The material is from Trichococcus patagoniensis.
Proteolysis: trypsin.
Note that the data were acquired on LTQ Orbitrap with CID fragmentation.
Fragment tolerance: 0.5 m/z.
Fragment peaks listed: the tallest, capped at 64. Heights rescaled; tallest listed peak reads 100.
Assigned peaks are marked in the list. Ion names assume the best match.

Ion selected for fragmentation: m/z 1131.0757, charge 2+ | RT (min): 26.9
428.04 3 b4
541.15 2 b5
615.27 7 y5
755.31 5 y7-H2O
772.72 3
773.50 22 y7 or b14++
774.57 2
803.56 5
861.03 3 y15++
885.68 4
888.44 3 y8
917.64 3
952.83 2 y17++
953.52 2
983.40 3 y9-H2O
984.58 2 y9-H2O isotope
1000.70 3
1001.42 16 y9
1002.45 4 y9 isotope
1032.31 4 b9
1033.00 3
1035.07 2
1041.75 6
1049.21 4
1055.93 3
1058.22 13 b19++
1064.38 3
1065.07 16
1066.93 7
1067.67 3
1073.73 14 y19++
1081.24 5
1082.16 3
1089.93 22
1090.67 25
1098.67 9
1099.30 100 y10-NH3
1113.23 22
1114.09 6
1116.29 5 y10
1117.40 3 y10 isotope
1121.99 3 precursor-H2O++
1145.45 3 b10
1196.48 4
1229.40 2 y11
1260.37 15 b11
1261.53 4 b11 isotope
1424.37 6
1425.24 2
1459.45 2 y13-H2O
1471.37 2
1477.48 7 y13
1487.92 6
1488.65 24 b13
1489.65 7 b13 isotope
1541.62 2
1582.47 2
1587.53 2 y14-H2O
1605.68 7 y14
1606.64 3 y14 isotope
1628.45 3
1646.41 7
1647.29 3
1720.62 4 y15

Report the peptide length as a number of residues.
Number of residues: 20.

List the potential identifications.
DQLAIDKTM[Oxidation]IDLDGTPNKEK
Match probability: 99%
Other contenders: nothing close

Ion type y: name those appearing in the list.
y5, y8, y9, y10, y11, y13, y14, y15, y17 and y19.